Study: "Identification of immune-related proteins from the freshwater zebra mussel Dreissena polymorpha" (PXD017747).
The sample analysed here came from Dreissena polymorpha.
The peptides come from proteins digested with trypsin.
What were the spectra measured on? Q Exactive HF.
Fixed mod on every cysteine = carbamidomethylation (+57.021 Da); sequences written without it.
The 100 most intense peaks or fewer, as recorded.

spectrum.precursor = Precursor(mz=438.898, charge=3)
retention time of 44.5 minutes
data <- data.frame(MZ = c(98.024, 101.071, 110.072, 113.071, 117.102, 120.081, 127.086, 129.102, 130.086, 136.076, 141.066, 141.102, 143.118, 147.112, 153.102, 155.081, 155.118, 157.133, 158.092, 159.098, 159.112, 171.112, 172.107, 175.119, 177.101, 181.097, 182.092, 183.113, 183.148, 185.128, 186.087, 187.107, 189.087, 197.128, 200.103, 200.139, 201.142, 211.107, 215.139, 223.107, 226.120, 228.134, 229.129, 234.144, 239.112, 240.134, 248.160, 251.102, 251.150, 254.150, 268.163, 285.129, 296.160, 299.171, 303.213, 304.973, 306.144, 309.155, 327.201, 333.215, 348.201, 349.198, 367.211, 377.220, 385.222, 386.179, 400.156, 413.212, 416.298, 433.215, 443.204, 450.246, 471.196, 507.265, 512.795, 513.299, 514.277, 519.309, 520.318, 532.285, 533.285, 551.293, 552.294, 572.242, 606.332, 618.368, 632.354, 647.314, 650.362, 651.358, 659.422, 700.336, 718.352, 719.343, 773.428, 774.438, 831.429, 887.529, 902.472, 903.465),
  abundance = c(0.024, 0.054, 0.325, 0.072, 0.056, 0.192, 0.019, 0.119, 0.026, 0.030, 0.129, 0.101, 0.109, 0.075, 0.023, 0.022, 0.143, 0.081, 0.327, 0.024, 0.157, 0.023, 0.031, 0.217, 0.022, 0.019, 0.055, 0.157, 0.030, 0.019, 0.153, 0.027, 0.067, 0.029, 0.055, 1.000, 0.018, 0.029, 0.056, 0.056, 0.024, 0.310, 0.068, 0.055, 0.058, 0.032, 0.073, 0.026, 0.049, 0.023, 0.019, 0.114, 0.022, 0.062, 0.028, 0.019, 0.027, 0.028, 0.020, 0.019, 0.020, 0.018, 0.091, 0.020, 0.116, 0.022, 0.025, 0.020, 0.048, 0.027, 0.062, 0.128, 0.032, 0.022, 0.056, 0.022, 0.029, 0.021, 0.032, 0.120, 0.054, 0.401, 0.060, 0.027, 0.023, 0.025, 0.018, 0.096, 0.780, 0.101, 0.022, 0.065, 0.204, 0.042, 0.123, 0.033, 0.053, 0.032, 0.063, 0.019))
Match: NAVQAIADFHTK [99%]
Modified residues: none
Elemental formula: C58H91N17O18
Calculated mass: 1313.6728 Da
Bonds covered: 9 of 11
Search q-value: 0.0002
Protein match: Chromo domain-containing protein (DPMN_174104, A0A9D4IIA1)
Residues: 61-72
Taxon: Dreissena polymorpha
Measured neutral mass: 1313.672 Da
Stretches of unproven order: N1-A2, V3-Q4
Annotation: 101.071 -> imm Q | 110.072 -> imm H | 120.081 -> imm F | 129.102 -> y(1)-H2O | 130.086 -> y(1)-NH3 | 147.112 -> y(1) | 158.092 -> a(2) | 186.087 -> b(2) | 248.160 -> y(2) | 299.171 -> internal-AVQ | 367.211 -> y(3)-H2O | 385.222 -> y(3) | 386.179 -> internal-FHT | 413.212 -> b(4) | 471.196 -> internal-ADFH | 514.277 -> y(4)-H2O | 532.285 -> y(4) | 533.285 -> y(4) 13C | 647.314 -> y(5) | 650.362 -> b(7)-H2O | 700.336 -> y(6)-H2O | 718.352 -> y(6) | 831.429 -> y(7) | 902.472 -> y(8)